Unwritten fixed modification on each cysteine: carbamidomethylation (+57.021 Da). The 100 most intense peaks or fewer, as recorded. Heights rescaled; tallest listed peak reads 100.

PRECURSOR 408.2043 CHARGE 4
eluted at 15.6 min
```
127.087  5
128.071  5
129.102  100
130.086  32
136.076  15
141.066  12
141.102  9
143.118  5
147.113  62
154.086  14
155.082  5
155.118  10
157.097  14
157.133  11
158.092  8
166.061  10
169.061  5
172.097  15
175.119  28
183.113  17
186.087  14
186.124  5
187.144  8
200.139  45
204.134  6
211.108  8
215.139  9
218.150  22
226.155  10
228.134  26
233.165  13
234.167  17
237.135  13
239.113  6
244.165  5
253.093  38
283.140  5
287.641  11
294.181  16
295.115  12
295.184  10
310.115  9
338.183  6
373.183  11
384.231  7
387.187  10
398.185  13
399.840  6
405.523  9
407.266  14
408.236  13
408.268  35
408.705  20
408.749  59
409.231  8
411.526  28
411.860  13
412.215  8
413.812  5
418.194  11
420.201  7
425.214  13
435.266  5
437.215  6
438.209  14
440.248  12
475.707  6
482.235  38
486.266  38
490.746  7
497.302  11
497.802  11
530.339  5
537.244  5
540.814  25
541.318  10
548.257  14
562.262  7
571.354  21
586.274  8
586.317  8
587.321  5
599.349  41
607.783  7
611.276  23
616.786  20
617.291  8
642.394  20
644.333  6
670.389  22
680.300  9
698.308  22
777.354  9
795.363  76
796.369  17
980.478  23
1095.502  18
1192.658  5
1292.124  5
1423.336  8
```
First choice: ANIVHDGKPSEGSYR (0.99)
Modified residues: none; Chemical formula: C69H108N22O24; Matched intensity: 29%; Bond coverage: 11 of 14; Protein's organism: Homo sapiens; Observed mass: 1628.788 Da; Order not shown by the fragments: A1-N2, I3-V4, G7-K8
Assigned peaks:
175.119  y1
338.183  y2
425.214  y3
482.235  y4
611.276  y5
698.308  y6
795.363  y7
398.185  y7++
980.478  y9
490.746  y9++
1095.502  y10
548.257  y10++
616.786  y11++
411.526  y11+++
186.087  b2
680.300  y6-H2O
777.354  y7-H2O
607.783  y11-H2O++
169.061  b2-NH3
158.092  a2
310.115  internal HDG
438.209  internal HDGK
136.076  immonium Y
411.860  y11+++ isotope
617.291  y11++ isotope
796.369  y7 isotope

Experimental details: The specimen is from Homo sapiens. Acquired with HCD fragmentation.